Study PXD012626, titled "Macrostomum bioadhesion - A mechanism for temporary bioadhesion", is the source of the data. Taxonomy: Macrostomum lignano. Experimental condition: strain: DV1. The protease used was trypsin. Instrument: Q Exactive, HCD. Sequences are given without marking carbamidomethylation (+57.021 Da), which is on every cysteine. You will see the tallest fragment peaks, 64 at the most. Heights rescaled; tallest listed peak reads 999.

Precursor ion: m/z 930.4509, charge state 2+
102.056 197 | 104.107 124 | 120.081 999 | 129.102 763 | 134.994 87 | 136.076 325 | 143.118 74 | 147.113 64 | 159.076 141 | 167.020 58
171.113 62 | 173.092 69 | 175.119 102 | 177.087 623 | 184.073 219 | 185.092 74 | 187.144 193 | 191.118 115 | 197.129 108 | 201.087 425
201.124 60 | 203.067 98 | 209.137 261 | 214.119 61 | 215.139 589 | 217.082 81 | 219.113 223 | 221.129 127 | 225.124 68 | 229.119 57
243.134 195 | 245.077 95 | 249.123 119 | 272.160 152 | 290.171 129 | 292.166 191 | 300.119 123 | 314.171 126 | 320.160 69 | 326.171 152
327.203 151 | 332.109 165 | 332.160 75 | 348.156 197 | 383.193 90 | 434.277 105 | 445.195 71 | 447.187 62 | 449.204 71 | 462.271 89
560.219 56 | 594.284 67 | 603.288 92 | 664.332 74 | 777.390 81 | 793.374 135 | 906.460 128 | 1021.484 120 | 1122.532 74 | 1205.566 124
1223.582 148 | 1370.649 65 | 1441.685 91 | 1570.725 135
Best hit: YKGISDELDTTFAELTG
Confidence in the match: confident, 99%
Modified residues: none
Chemical formula: C82H126N18O31
Precursor error: +1.9 ppm
Matched intensity: 48%
Cleavages seen: 12 of 16
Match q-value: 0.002
Assigned peaks:
E immonium	102.056
F immonium	120.081
Y immonium	136.076
y2-H2O	159.076
y2	177.087
y3-H2O	272.160
y3	290.171
b2	292.166
int. AEL	314.171
int. TFA	320.160
int. SDE	332.109
b3-NH3	332.160
int. FAE	348.156
a4	434.277
int. ISDE	445.195
int. TFAE	449.204
b4	462.271
b11-H2O^2	603.288
b6	664.332
b7	793.374
b8	906.460
b9	1021.484
b10	1122.532
b11-H2O	1205.566
b11	1223.582
b12	1370.649
b13	1441.685
b14	1570.725